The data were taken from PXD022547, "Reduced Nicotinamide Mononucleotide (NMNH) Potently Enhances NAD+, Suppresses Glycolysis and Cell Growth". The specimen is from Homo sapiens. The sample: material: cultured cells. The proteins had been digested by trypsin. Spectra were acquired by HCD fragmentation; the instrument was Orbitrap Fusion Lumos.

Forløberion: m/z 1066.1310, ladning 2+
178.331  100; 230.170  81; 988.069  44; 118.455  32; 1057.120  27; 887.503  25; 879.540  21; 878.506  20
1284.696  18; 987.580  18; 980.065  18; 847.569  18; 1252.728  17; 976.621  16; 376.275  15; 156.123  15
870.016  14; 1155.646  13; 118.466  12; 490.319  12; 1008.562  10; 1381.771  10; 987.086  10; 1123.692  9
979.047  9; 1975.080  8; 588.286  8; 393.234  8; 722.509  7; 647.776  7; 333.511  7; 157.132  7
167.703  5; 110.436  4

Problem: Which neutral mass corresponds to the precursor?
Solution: (m/z − 1.00728) × 2 = 2130.247 Da.

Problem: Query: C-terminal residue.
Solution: Residue: lysine (K).

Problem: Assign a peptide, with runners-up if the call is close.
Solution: [TMT6plex]-YK[TMT6plex]EEFEK[TMT6plex]NK[TMT6plex]
Chance of being right: 0.99
Runners-up: none close

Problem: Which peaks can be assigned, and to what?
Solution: [(230.170, "intact tag"), (1057.120, "precursor-H2O++"), (879.540, "b3"), (878.506, "b8++"), (1284.696, "b6"), (847.569, "y3"), (1252.728, "y6"), (976.621, "y4"), (376.275, "y1"), (870.016, "y8++"), (1155.646, "b5"), (490.319, "y2"), (1008.562, "b4"), (1381.771, "y7"), (1123.692, "y5"), (393.234, "b1"), (722.509, "a2")]

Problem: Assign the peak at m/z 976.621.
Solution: The peak at m/z 976.621 comes from y4, that is, the last 4 residues (EKNK), charge 1+.

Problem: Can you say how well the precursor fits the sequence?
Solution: Theory gives m/z 1066.1321; the error is then -1.0 ppm.

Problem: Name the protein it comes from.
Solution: LIM and SH3 domain protein 1 (LASP1, Q14847), residues 86 to 94.